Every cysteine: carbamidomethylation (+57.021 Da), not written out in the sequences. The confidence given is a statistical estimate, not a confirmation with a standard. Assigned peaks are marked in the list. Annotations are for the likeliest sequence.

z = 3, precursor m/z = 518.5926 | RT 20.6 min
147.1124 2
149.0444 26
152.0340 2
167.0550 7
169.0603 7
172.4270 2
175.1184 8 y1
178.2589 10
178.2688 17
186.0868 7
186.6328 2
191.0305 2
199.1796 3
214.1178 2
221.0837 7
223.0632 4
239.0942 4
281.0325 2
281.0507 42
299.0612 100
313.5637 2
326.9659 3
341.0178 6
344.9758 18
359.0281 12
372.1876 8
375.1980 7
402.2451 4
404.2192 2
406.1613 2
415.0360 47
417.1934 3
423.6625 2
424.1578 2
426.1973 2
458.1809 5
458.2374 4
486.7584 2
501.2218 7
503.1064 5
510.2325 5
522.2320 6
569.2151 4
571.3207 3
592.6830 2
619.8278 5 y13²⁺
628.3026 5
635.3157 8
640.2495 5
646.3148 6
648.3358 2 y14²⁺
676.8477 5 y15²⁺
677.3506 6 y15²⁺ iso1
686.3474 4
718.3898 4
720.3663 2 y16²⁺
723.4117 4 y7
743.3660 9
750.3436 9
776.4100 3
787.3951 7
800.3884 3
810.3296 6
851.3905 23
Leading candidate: GGSGGGGSGEKPSGPIPR
Confidence in the match: 0.90
Mods: none
Molecular formula: C63H104N22O24
Calculated monoisotopic mass: 1552.7594 Da
Intensity explained: 6%
Backbone bonds with an ion: 6 of 17
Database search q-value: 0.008
Protein match: DM1 locus, WD repeat containing (DMWD, A0A0A0MVK8)
Residues: 552-569
Order not shown by the fragments: G6-K11, P12-P17
Looks chimeric with: GQTDLM[+15.9949]AER/2 at m/z 518.74, with b2 186.0868, y3 375.1980, y4 522.2320, y5 635.3157, y6 750.3436, y7 851.3905

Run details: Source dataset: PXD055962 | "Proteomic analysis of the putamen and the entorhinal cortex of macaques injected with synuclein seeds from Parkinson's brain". Experimental condition: organism: Papio (baboon). The proteins had been digested by trypsin. How were the spectra acquired? On Orbitrap Fusion Lumos, using HCD.